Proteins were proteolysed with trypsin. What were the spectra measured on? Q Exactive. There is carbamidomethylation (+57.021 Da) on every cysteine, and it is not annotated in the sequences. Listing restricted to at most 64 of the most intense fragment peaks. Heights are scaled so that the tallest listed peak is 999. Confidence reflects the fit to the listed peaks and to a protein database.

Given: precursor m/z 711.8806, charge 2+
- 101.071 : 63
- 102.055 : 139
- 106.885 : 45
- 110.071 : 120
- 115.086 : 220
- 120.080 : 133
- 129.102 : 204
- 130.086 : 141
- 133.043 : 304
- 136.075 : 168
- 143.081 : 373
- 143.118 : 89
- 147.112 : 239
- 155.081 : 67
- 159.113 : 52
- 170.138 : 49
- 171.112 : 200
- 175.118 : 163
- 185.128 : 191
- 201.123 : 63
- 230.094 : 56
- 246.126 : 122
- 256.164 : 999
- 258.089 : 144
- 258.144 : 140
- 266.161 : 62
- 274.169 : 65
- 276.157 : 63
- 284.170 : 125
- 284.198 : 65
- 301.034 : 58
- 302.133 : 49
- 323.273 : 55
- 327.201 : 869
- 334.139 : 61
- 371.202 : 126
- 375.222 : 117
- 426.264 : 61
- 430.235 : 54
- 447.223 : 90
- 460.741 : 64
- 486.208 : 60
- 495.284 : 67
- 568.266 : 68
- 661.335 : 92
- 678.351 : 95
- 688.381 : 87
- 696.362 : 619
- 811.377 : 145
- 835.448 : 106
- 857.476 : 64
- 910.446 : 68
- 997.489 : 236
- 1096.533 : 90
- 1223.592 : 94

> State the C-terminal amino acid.
Lysine, K.

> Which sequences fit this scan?
[+43.0058]-VIAVSVDPLDSHK
Confidence: very likely, 90%

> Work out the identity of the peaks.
{"y1": 147.11, "y2": 284.17, "y3": 371.20, "y6": 696.36, "y9": 997.49, "b1": 143.08, "b2": 256.16, "b3": 327.20, "b4": 426.26, "y1-H2O": 129.10, "y1-NH3": 130.09, "y2-H2O": 266.16, "y6-H2O": 678.35, "y8-NH3^2": 447.22, "b5-H2O": 495.28, "a1": 115.09, "int AV-CO": 143.12, "int AV": 171.11, "int IA": 185.13, "int AVS": 258.14, "int SVD": 302.13, "Imm-H": 110.07}

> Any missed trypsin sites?
No site was missed.

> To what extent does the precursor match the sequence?
The m/z should be 711.8830 in theory, so the error is -3.4 ppm.

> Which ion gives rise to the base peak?
At m/z 256.164 the ion is b2, which denotes the first 2 residues (VI), charge 1+.